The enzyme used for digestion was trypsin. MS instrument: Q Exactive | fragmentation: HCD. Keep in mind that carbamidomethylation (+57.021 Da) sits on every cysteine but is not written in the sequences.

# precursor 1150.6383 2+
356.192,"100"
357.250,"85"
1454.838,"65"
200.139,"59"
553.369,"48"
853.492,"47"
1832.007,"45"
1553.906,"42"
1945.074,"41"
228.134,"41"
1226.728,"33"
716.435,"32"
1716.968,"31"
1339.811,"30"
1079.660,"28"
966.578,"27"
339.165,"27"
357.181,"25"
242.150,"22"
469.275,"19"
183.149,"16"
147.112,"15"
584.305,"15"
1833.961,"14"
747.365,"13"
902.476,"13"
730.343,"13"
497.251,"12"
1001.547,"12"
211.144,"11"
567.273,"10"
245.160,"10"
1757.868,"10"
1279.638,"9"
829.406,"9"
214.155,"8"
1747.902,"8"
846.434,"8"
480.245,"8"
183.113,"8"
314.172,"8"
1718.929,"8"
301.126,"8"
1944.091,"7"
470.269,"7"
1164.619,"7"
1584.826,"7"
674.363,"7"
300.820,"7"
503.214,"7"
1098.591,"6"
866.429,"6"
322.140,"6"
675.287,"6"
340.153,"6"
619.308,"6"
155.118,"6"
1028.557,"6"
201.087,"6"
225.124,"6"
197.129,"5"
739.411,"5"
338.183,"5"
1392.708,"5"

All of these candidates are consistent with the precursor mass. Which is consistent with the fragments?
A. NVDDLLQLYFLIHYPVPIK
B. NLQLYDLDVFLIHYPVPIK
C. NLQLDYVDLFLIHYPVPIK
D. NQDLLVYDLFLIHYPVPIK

Answer: C

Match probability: 99%
Annotation: {"147.112": "y1", "183.149": "internal PI-CO", "197.129": "internal PV", "200.139": "a2", "211.144": "internal PI", "214.155": "internal LQ-CO", "228.134": "b2", "242.150": "internal LQ", "338.183": "b3-H2O", "339.165": "b3-NH3", "356.192": "b3", "357.250": "y3", "469.275": "b4", "497.251": "internal HYPV", "553.369": "y5", "567.273": "b5-NH3", "584.305": "b5", "716.435": "y6", "730.343": "b6-NH3", "747.365": "b6", "829.406": "b7-NH3", "846.434": "b7", "853.492": "y7", "966.578": "y8", "1028.557": "y17-NH3^2+", "1079.660": "y9", "1226.728": "y10", "1339.811": "y11", "1454.838": "y12", "1553.906": "y13", "1584.826": "b13", "1716.968": "y14", "1747.902": "b14", "1832.007": "y15", "1945.074": "y16"}